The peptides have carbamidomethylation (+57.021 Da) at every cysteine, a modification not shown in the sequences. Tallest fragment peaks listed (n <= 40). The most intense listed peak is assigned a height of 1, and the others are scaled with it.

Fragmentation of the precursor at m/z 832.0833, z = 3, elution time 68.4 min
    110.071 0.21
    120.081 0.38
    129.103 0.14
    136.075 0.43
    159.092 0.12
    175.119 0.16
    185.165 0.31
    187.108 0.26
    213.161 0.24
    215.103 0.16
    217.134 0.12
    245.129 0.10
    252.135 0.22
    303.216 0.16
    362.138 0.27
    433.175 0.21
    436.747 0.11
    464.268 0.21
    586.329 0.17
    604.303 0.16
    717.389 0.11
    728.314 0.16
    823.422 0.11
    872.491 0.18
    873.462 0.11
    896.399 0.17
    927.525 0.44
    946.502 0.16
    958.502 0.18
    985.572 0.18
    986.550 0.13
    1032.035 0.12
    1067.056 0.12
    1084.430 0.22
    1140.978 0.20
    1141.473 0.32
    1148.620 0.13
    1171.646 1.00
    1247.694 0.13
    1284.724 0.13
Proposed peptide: DVM[Oxidation]AFNSEAGTALPFPIIADDKR
Match probability: 90%
Theoretical neutral mass: 2493.2210 Da
Bond coverage: 10 of 22
Precursor neutral mass: 2493.228 Da
Residues whose order the peaks leave open: D1-V2, F5-A12, P14-F15, P16-I17, A19-D21
Peak labels:
y1	175.12
y2	303.22
y5	604.30
y6	717.39
y8	927.53
y8(2+)	464.27
y10	1171.65
y10(2+)	586.33
y11	1284.72
y20(2+)	1067.06
b2	215.10
b3	362.14
b4	433.18
a2	187.11
internal PF-CO	217.13
internal PF	245.13
immonium F	120.08

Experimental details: Material from Scophthalmus maximus was analysed. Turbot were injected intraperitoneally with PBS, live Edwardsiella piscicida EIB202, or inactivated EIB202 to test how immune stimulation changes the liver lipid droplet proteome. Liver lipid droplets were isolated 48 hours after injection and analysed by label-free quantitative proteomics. Sample conditions: material: liver lipid droplets; time: 48 hours post-injection; treatment: PBS injection (control). Enzyme: trypsin. The measurements used Q Exactive HF as the mass spectrometer and HCD for fragmentation.